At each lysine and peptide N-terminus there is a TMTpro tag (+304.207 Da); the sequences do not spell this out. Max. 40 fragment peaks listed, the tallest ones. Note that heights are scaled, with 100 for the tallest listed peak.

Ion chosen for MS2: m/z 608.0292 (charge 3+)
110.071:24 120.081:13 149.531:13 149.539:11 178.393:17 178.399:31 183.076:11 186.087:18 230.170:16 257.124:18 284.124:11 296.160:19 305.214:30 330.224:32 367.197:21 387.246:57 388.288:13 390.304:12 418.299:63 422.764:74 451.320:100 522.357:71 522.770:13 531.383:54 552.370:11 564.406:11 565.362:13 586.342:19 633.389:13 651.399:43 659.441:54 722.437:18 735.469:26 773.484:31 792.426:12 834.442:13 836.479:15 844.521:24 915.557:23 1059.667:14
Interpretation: LLQNAAANAEAK
Assignment confidence: 99%
Modified residues: only the fixed ones; Bonds covered: 11 of 11; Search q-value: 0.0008; Precursor neutral mass: 1821.066 Da; Peptide ends: one end was not made by the enzyme; Order not fixed by the main ion series: none
Ion assignments:
mz,ion
186.087,internal NA
257.124,internal NAA
305.214,whole tag
390.304,a1+
418.299,b1+
451.320,y1+
522.357,y2+
531.383,b2+
633.389,y3-H2O+
651.399,y3+
659.441,b3+
722.437,y4+
773.484,b4+
836.479,y5+
844.521,b5+
915.557,b6+

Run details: Sampled organism(s): Saccharomyces cerevisiae. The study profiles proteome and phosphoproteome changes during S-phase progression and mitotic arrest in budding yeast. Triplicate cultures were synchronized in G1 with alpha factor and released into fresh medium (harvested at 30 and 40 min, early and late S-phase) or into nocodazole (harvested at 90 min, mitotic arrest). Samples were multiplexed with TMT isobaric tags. Cells harvested by centrifugation, rinsed with 20% TCA, digested, TMT-labelled and multiplexed; proteome and phosphopeptide-enriched fractions analysed on Orbitrap Fusion Lumos and Orbitrap Eclipse. Experimental condition: strain: W303; material: cells; genotype: wild type; medium: YEPD (yeast extract, peptone, glucose); method: TMT isobaric labelling. Peptides were generated by digestion with trypsin. Fragmentation method: HCD.